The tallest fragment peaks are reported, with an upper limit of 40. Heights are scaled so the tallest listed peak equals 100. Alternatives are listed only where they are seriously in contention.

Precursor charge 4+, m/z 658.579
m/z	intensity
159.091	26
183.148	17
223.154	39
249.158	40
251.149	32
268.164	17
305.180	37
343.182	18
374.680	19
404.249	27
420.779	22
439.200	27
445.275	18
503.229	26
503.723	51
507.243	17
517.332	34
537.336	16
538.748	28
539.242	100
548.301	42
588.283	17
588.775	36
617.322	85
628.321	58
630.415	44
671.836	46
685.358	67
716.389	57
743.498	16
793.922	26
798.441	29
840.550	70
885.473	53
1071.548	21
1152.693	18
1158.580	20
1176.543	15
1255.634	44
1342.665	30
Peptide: HIVM[Oxidation]HNEQ[Deamidated]AVISPSWSIHSGVGTK
Probability correct: 55%
Other candidates: HIVM[Oxidation]HNEQAVISPSWSIHSGVGTK with an M+1 precursor (30%)
The extra dalton could be deamidation or an isotope peak.
Assigned peaks under the best match: [(159.091, "imm W"), (223.154, "a2"), (251.149, "b2"), (305.180, "y3"), (343.182, "y7^2"), (374.680, "b6^2"), (404.249, "y4"), (439.200, "b7^2"), (503.723, "b8^2"), (539.242, "b9^2"), (548.301, "y6"), (588.775, "b10^2"), (628.321, "y12^2"), (671.836, "y13^2"), (685.358, "y7"), (798.441, "y8"), (885.473, "y9"), (1071.548, "y10"), (1158.580, "y11"), (1176.543, "b10"), (1255.634, "y12"), (1342.665, "y13")]

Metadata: Proteins were cut into peptides with trypsin. Peptides were fragmented with HCD and the spectra were recorded on Orbitrap Fusion Lumos.